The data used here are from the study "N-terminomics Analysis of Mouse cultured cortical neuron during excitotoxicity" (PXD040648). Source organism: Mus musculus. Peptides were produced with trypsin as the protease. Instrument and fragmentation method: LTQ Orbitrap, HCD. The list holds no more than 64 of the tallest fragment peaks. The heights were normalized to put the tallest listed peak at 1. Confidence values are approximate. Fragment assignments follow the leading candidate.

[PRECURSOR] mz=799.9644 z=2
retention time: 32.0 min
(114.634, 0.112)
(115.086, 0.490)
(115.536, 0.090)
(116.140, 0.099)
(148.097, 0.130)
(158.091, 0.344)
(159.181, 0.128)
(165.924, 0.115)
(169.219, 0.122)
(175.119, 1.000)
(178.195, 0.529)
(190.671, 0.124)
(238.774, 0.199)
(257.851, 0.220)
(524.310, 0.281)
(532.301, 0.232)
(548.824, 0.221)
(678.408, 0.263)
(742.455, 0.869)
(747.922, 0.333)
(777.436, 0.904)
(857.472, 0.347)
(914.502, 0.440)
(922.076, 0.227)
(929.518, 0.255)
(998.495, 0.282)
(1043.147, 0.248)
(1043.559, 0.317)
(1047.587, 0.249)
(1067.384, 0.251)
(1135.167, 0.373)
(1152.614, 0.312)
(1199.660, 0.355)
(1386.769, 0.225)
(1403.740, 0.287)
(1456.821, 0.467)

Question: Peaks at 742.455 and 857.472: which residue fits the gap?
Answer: For a gap of 115.017, the match is aspartate (D), with residue mass 115.027.

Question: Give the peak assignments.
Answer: a1 115.086, y1-NH3 158.091, y1 175.119, y12 2+ 678.408, b6 742.455, b7 857.472, y9 914.502, y10 1043.559, y11 1199.660, y13 1456.821

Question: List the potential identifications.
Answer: (me2)-NTK(me2)K(me2)EGDLLAAQAR
Conf.: 0.90

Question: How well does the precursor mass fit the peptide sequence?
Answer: Calculated m/z 799.9649 implies an error of -0.6 ppm.

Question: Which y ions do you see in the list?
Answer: y1, y9, y10, y11, y12 and y13.

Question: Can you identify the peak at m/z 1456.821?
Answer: The ion y13 gives the peak at m/z 1456.821; it corresponds to the last 13 residues (TKKEGDLLAAQAR), charge 1+.